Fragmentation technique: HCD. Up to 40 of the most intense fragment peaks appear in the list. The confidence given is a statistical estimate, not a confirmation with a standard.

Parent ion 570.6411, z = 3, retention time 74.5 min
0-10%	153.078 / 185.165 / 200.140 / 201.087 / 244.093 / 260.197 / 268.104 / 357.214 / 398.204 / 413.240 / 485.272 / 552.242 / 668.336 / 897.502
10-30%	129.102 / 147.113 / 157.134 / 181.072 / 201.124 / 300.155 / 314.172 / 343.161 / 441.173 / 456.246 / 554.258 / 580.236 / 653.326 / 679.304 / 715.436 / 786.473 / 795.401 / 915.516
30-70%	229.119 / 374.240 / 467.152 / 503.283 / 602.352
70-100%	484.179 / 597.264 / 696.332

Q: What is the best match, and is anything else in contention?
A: [Carbamyl]-HSTDLVVEAIVENLK (confidence 99%)

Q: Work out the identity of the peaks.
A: 129.102 y1-18, 147.113 y1, 153.078 a1, 181.072 b1, 201.087 internal EA, 201.124 internal DL-28, 229.119 internal DL, 244.093 internal EN, 260.197 y2, 268.104 b2, 300.155 internal VEA, 314.172 internal EAI, 343.161 internal VEN, 357.214 y3-17, 374.240 y3, 398.204 b7^2, 413.240 internal VEAI, 456.246 internal IVEN, 484.179 b4, 485.272 y4-18, 503.283 y4, 597.264 b5, 602.352 y5, 668.336 a6, 696.332 b6, 715.436 y6, 786.473 y7, 795.401 b7, 897.502 y8-18, 915.516 y8

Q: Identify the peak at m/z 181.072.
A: m/z 181.072 is labelled b1, which refers to the first residue (H), charge 1+.

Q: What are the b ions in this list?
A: b1, b2, b4, b5, b6 and b7.

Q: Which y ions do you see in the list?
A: y1, y2, y3, y4, y5, y6, y7 and y8.

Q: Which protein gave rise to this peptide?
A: Hydroxyacyl-coenzyme A dehydrogenase, mitochondrial (HADH, Q16836), residues 111 to 125.